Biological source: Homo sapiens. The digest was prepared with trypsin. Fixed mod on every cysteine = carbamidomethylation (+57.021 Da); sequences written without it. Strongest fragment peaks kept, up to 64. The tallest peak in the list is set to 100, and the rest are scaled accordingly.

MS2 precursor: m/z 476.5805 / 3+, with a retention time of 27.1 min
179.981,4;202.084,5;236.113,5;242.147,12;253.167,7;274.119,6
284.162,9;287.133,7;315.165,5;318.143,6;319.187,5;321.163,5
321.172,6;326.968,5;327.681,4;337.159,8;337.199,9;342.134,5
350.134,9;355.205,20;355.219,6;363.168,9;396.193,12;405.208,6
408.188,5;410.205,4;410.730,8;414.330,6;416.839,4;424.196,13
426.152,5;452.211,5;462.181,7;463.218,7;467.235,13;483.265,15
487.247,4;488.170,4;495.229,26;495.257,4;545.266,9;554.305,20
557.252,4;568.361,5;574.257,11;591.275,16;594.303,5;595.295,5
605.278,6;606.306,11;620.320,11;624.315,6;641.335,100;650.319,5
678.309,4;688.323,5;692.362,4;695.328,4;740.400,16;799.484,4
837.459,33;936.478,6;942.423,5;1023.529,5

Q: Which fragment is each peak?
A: 641.335 y6, 837.459 y8, 355.205 y3, 554.305 y5, 591.275 b5, 740.400 y7, 483.265 y4, 424.196 internal SAQH, 242.147 b2, 574.257 b5-NH3, 337.199 y3-H2O, 350.134 internal YAD, 284.162 internal PVS, 337.159 internal AQH, 287.133 internal SAQ, 405.208 b3, 321.172 y6++, 624.315 y6-NH3, 1023.529 y10, 688.323 b6

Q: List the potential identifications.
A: LQYADPVSAQHAK - 99%

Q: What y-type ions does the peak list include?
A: y3, y4, y5, y6, y7, y8 and y10.

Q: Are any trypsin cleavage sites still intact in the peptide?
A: None were missed.

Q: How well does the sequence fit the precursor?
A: Computed m/z 476.5808, giving -0.6 ppm error.